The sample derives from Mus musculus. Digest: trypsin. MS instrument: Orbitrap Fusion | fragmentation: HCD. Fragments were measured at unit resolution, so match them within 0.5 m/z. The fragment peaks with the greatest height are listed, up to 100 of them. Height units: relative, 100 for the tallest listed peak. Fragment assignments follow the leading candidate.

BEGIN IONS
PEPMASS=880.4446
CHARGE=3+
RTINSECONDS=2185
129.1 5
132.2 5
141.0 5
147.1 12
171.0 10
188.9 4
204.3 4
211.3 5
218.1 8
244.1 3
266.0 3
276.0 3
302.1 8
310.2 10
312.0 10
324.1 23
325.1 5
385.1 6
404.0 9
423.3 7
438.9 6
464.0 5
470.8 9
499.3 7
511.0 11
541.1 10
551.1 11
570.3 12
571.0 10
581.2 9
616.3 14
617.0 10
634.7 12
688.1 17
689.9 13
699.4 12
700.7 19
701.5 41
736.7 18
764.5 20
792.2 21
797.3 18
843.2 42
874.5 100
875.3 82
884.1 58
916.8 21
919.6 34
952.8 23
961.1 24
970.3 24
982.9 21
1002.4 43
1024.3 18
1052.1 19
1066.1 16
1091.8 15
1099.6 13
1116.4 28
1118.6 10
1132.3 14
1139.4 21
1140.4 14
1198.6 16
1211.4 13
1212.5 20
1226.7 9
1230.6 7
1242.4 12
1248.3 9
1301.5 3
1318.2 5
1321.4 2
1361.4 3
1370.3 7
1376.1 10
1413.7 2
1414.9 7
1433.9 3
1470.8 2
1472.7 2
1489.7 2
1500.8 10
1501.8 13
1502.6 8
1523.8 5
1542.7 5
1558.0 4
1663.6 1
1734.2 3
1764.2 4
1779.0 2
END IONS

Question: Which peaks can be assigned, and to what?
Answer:
| m/z | ion |
|---|---|
| 276.0 | y2 +TR |
| 404.0 | y3 +Q |
| 701.5 | y6 +PLS |
| 1002.4 | y9 +EAT |
| 1139.4 | y10 +H |
| 570.3 | y10++ |
| 1226.7 | y11 +S |
| 1523.8 | y14 +PSL |
| 1779.0 | y17 +PAS |
| 1024.3 | y20++ +NGP |
| 1242.4 | y24++ |
| 764.5 | b7 |
| 1116.4 | b11 |
| 1413.7 | b14 +PSL |
| 1500.8 | b15 +S |
| 884.1 | b17++ +HE |
| 919.6 | b18++ +A |
| 970.3 | b19++ +T |
| 1118.6 | b22++ +PLS |
| 312.0 | b3-NH3 |
| 843.2 | b8-H2O |
| 961.1 | b19-H2O++ |
| 1066.1 | b21-H2O++ |
| 129.1 | a1 |
| 874.5 | precursor-H2O+++ |
| 1140.4 | y10 isotope |

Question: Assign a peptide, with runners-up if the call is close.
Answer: RTATYNGPPASPSLSHEATPLSQTR (prob. 99%)

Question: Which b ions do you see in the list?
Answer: b7, b11, b14, b15, b17, b18, b19 and b22.